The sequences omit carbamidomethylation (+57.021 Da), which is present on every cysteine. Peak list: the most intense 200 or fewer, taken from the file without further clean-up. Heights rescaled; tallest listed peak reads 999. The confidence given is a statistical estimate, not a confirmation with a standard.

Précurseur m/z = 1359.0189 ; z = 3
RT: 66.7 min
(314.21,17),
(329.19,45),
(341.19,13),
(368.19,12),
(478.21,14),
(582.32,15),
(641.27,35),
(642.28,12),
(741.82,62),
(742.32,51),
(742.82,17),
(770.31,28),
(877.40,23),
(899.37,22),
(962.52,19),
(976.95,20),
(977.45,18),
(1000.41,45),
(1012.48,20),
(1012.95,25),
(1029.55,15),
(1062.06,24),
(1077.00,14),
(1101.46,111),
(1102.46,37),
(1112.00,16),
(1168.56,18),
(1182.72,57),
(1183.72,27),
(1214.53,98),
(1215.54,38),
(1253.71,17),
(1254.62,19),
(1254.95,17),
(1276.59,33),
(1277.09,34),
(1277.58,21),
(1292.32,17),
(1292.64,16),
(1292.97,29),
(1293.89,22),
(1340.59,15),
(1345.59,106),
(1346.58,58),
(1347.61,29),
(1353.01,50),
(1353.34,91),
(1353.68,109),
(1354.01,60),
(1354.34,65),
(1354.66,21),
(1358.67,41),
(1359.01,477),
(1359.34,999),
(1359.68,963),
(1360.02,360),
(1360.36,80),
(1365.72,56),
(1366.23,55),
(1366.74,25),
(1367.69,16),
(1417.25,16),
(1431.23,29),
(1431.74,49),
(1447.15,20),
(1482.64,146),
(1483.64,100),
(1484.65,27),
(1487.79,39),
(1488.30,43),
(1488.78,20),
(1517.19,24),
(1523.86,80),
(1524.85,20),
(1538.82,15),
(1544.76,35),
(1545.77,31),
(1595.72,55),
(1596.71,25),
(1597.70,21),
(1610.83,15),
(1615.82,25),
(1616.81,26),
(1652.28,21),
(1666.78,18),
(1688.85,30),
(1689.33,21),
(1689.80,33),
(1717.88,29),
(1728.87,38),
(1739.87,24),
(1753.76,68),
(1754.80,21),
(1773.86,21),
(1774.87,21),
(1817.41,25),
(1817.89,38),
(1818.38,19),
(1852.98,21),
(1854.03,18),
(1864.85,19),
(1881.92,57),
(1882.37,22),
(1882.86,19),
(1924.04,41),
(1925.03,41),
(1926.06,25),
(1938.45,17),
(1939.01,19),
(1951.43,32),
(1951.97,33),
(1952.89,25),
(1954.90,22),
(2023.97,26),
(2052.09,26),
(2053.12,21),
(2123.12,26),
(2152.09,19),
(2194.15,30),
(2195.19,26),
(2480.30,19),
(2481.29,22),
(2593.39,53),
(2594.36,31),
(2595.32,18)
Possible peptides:
1) SIIQSAVTLLRPEDSELAQAAQSAIHMLTTEEYGMDR, probability 99%
Mods: none; Elemental formula: C173H284N48O61S2; Calculated mass: 4074.0038 Da; Error: +7.6 ppm; Intensity explained: 78%; Protein: Vitellogenin A (VgA, A0A1L5LBJ0); Residues: 234-270; Precursor neutral mass: 4074.035 Da
Identified fragments: 314.21 b3, 478.21 y4, 582.32 b6-H2O, 641.27 y5, 642.28 y5 13C, 741.82 y12++, 742.32 y12++ 13C, 742.82 y12++ 13C2, 770.31 y6, 877.40 y15++, 899.37 y7, 962.52 b18++, 976.95 y17++, 977.45 y17++ 13C, 1000.41 y8, 1012.48 y18++, 1062.06 b20++, 1101.46 y9, 1102.46 y9 13C, 1112.00 y20++, 1168.56 y21++, 1182.72 b11, 1183.72 b11 13C, 1214.53 y10, 1215.54 y10 13C, 1276.59 y23++, 1277.09 y23++ 13C, 1277.58 y23++ 13C2, 1345.59 y11, 1353.01 parent-H2O+++, 1353.34 parent-H2O+++ 13C, 1353.68 parent-H2O+++ 13C2, 1354.01 parent-H2O+++ 13C3, 1359.01 parent+++, 1359.34 parent+++ 13C, 1359.68 parent+++ 13C2, 1360.02 parent+++ 13C3, 1365.72 b26++, 1366.23 b26++ 13C, 1366.74 b26++ 13C2, 1431.23 b27++, 1431.74 b27++ 13C, 1447.15 y26++, 1482.64 y12, 1483.64 y12 13C, 1484.65 y12 13C2, 1487.79 b28++, 1488.30 b28++ 13C, 1523.86 b14, 1595.72 y13, 1666.78 y14, 1717.88 b32++, 1753.76 y15, 1773.86 y32++, 1817.41 y33++, 1817.89 y33++ 13C, 1852.98 b17, 1864.85 y16-NH3, 1924.04 b18, 1925.03 b18 13C, 1952.89 y17, 2052.09 b19, 2123.12 b20, 2194.15 b21, 2480.30 b24, 2481.29 b24 13C, 2593.39 b25

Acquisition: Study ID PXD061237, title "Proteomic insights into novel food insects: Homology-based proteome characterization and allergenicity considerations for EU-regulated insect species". Conditions of this sample: material: dried whole insect powder. Enzymatic digestion was performed using trypsin. Note that the instrument was Q Exactive HF.